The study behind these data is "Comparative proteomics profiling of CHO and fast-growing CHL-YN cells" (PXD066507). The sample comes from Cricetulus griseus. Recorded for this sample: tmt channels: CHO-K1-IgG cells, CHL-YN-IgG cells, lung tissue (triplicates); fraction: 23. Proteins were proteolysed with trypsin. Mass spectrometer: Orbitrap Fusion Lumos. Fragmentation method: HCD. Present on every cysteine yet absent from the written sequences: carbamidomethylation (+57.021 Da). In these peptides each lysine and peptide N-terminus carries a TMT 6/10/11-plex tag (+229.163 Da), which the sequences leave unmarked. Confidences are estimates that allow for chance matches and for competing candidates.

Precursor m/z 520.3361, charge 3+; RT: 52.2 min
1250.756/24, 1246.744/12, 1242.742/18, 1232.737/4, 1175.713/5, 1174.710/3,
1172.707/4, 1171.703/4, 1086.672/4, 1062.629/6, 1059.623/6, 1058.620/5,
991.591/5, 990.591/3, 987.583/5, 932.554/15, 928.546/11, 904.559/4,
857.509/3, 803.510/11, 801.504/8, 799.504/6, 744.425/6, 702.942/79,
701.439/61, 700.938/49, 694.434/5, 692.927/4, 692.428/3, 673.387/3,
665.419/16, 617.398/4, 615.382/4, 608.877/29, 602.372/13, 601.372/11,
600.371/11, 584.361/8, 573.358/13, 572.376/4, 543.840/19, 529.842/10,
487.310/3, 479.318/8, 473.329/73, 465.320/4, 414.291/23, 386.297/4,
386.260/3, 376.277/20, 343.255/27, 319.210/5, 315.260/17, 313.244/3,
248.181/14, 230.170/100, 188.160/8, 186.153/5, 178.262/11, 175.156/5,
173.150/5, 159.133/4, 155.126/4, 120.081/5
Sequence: LAWKEPK
P(correct): 0.99
Modifications: only the fixed ones; Precursor error: +0.9 ppm; Share of listed intensity explained: 44%; Bond coverage: 6 of 6; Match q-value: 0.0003; Stretches of unproven order: none
What each peak is: 376.277 y1 +K | 473.329 y2 +P | 602.372 y3 +E | 573.358 y5^2 +WK | 608.877 y6^2 +A | 343.255 b1 +L | 414.291 b2 +A | 600.371 b3 +W | 479.318 b4^2 +K | 1086.672 b5 +E | 543.840 b5^2 | 584.361 y3-H2O | 315.260 a1 | 386.297 a2 | 572.376 a3 | 615.382 internal AWK | 673.387 internal WKE | 744.425 internal AWKE | 230.170 whole tag